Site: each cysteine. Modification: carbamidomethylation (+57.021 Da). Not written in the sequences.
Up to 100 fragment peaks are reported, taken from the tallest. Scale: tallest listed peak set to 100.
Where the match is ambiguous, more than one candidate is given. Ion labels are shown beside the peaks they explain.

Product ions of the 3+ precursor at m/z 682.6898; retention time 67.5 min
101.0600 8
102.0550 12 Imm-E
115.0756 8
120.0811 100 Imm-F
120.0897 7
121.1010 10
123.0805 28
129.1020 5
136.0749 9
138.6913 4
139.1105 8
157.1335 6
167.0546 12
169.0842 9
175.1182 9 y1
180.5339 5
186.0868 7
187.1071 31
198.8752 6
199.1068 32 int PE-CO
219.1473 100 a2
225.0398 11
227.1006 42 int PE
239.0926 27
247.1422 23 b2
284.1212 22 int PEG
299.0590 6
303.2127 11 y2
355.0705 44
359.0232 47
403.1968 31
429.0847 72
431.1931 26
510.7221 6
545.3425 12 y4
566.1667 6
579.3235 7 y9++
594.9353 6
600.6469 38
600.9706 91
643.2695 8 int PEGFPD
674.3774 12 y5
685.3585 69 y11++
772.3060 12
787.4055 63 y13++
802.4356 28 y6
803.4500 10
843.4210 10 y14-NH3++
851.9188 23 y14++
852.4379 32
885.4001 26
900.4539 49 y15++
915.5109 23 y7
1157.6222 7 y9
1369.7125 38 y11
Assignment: VFPEGFPDELLQELEKR
Certainty: 99%
Elemental formula: C94H144N22O29
Theoretical neutral mass: 2045.0470 Da
Error: +0.3 ppm
Source protein: Phosphopentomutase (drm, P46353)
Species: Bacillus subtilis
Measured neutral mass: 2045.048 Da
Order not shown by the fragments: V1-F2, G5-F6, P7-D8, E9-L10, L14-E15

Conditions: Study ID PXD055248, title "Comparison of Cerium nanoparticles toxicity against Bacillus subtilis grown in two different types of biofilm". Material from Bacillus subtilis was analysed. Sample details: strain: NCIB3610. Digest: trypsin. Note that the instrument was Q Exactive.